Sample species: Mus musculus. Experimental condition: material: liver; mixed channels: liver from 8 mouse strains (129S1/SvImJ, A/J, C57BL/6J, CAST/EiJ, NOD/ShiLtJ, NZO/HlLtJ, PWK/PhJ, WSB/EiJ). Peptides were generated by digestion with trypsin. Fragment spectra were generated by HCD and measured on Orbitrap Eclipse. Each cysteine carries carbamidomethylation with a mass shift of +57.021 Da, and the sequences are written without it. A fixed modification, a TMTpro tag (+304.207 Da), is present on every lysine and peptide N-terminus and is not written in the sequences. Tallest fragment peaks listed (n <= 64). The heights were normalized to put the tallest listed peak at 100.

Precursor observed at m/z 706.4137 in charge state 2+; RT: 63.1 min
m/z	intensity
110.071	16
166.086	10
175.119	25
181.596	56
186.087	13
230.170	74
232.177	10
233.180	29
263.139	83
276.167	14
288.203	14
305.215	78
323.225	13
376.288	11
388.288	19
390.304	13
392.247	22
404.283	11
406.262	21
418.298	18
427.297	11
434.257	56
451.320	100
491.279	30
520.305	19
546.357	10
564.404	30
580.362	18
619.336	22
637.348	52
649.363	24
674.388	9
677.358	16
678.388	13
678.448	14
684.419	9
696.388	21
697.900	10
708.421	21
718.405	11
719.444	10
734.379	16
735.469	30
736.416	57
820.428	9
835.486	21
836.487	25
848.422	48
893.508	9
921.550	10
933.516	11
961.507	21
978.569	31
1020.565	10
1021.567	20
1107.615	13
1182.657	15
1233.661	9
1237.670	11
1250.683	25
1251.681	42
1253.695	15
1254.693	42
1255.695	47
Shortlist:
- EGWGNLK - 99%
PTMs: only the fixed ones | Elemental formula: C52[13C]14H104N12[15N]4O17 | Calculated monoisotopic mass: 1410.8116 Da | Bonds covered: 6 of 6 | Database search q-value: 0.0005 | Source protein: Acyl-coenzyme A synthetase ACSM3, mitochondrial (Acsm3, Q3UNX5) | Taxon: Mus musculus | Observed mass: 1410.813 Da | Residues whose order the peaks leave open: none
Ion assignments: 305.215 whole tag | 406.262 a1 | 434.257 b1 | 451.320 y1 | 491.279 b2 | 564.404 y2 | 649.363 a3 | 677.358 b3 | 678.448 y3 | 697.900 prec-NH3^2 | 734.379 b4 | 735.469 y4 | 820.428 a5 | 848.422 b5 | 921.550 y5 | 933.516 a6 | 961.507 b6 | 978.569 y6